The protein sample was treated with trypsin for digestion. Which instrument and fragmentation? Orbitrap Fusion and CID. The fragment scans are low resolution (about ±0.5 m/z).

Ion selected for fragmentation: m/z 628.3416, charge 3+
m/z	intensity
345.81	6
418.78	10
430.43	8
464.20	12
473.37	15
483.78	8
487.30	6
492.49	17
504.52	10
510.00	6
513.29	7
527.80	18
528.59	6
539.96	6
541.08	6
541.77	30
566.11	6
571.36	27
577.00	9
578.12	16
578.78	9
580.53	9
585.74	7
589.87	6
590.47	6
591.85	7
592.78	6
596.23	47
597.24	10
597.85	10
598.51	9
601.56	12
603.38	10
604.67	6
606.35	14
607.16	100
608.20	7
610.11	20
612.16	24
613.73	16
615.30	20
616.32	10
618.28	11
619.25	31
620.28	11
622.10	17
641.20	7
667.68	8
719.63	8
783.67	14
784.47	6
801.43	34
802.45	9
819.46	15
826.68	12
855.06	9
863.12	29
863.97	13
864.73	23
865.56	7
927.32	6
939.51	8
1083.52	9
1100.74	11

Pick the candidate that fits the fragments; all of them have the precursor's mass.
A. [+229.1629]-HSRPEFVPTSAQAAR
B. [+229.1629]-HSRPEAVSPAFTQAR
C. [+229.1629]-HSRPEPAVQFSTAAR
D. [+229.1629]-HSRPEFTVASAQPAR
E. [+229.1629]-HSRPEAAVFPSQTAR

A, which is [+229.1629]-HSRPEFVPTSAQAAR.

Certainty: very high
What each peak is:
418.78 → b(5)^2+
492.49 → b(6)^2+
541.77 → b(7)^2+
590.47 → b(8)^2+
603.38 → y(6)
641.20 → b(9)^2+
801.43 → y(8)
802.45 → y(8) iso1
819.46 → b(13)^2+ or b(5)-NH3
855.06 → b(14)^2+